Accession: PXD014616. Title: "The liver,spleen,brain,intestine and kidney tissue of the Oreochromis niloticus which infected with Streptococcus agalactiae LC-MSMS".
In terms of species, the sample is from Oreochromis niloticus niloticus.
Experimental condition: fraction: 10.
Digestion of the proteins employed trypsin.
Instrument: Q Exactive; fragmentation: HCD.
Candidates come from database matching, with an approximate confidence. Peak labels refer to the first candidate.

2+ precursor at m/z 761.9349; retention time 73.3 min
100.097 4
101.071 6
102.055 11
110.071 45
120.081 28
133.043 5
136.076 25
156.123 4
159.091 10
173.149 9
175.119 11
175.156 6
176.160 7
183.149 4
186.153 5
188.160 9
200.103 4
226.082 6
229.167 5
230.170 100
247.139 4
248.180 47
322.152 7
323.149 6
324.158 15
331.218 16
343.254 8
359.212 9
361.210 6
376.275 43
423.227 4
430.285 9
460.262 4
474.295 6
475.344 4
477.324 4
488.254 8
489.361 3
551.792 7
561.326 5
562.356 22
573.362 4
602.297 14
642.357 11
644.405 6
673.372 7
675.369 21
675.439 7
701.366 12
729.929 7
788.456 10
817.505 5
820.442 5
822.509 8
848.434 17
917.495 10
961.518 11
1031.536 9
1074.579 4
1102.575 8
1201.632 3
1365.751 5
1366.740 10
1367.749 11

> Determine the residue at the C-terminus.
K, lysine.

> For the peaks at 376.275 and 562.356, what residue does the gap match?
The difference is 186.081, which corresponds to tryptophan (W), residue mass 186.079.

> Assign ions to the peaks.
376.28 [y1], 562.36 [y2], 675.44 [y3], 822.51 [y4], 359.21 [b1], 488.25 [b2], 602.30 [b3], 701.37 [b4], 848.43 [b5], 961.52 [b6], 331.22 [a1], 460.26 [a2], 673.37 [a4], 820.44 [a5], 102.06 [E immonium], 120.08 [F immonium], 159.09 [W immonium], 230.17 [cleaved tag]

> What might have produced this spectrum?
1. [+229.1629]-EENVFIWK[+229.1629] | very high

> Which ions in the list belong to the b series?
b1, b2, b3, b4, b5 and b6.

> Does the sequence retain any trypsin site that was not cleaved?
Missed cleavages: none.

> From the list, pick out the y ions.
y1, y2, y3 and y4.

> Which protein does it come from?
Mannose receptor, C type 1b (LOC100709747, A0A669ECC2), residues 847 to 854.